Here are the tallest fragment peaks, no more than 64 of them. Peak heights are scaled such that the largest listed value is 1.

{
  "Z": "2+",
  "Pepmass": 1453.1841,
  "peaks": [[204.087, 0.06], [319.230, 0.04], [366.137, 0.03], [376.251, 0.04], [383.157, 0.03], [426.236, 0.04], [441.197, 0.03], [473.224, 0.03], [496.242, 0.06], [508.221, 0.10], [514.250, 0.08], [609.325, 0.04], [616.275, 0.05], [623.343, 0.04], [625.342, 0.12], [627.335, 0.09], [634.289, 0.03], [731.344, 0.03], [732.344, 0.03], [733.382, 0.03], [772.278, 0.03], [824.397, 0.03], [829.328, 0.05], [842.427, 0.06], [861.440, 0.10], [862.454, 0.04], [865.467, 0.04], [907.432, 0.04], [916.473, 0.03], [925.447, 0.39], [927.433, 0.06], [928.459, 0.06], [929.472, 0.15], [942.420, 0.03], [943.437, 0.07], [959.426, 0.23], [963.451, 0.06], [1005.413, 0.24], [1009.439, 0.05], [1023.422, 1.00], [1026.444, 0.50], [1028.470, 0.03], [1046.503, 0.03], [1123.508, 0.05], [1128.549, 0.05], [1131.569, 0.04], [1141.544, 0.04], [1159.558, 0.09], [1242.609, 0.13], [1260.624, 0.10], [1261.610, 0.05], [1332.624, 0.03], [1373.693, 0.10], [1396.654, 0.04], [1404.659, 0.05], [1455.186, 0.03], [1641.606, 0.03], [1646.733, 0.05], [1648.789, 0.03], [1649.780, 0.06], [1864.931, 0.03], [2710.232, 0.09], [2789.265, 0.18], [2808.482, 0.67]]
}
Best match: EAEALLQSM(+15.99)GLTPESPIVPPPM(+15.99)S(+79.97)PSSK
ID confidence: 45%
Other contenders: EAEALLQSM(+15.99)GLTPESPIVPPPM(+15.99)SPSS(+79.97)K, 25%; EAEALLQSM(+15.99)GLTPESPIVPPPM(+15.99)SPS(+79.97)SK, 20%
Localization is not certain.
Neutral mass: 2904.354 Da
Peak annotations, taking the likeliest candidate: b4-H2O at 383.157, b5-H2O at 496.242, b5 at 514.250, b6-H2O at 609.325, int(PESPIV) at 623.343, b6 at 627.335, y6-H3PO4 at 634.289, y7-H3PO4 at 731.344, b8 at 842.427, y9-H3PO4 at 925.447, y9-CH4SO at 959.426, y9-H2O at 1005.413, y9 at 1023.422, b10-H2O at 1028.470, a11 at 1131.569, b11-H2O at 1141.544, b11 at 1159.558, b12-H2O at 1242.609, b12 at 1260.624, y12 at 1332.624, b18-H2O at 1864.931

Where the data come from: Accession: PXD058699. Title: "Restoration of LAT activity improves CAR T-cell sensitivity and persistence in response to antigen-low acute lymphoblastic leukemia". Source species: Homo sapiens. Proteins were digested with trypsin. Note that the instrument was Q Exactive HF-X. Peaks come from MaxQuant's processed lists, in which most multiply charged fragments are given as 1+.